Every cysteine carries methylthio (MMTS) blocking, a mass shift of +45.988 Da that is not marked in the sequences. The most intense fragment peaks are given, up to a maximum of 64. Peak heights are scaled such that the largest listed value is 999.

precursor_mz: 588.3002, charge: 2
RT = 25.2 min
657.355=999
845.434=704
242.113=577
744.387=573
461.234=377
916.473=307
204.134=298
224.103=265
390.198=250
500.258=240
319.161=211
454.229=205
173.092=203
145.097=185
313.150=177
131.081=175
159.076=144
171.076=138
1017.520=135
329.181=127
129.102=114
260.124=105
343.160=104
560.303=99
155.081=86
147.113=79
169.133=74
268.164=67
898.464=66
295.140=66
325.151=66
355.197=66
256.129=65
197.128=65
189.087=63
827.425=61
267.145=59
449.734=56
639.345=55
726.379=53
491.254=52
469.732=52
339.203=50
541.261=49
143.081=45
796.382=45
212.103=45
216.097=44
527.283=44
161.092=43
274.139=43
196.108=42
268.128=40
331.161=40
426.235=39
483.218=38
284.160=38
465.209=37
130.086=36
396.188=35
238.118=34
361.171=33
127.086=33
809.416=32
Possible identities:
1. ASTATSPVAADGK (confidence 99%)
Molecular formula: C48H82N14O20; Calculated monoisotopic mass: 1174.5830 Da; Intensity explained: 86%; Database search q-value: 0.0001; Residues the ladder does not order: A1-S2
Annotated peaks:
  129.102 y1-H2O
  130.086 y1-NH3
  131.081 a2
  143.081 internal-AA
  145.097 internal-TA-CO
  147.113 y1
  155.081 internal-TA-H2O
  159.076 b2
  161.092 internal-ST-CO
  169.133 internal-PV-CO
  171.076 internal-ST-H2O
  173.092 internal-TA
  189.087 internal-ST
  197.128 internal-PV
  204.134 y2
  242.113 b3-H2O
  256.129 internal-TAT-H2O
  260.124 b3
  268.164 internal-PVA
  274.139 internal-TAT
  284.160 internal-SPV
  313.150 b4-H2O
  319.161 y3
  329.181 y7++
  331.161 b4
  339.203 internal-PVAA
  355.197 internal-SPVA
  361.171 internal-STAT
  390.198 y4
  449.734 y10-H2O++
  454.229 internal-PVAAD
  461.234 y5
  500.258 y11-H2O++
  560.303 y6
  639.345 y7-H2O
  657.355 y7
  726.379 y8-H2O
  744.387 y8
  827.425 y9-H2O
  845.434 y9
  898.464 y10-H2O
  916.473 y10
  1017.520 y11

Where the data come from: organism=Marchantia polymorpha. Protease used: trypsin. Data were collected with HCD fragmentation on Orbitrap Exploris 480.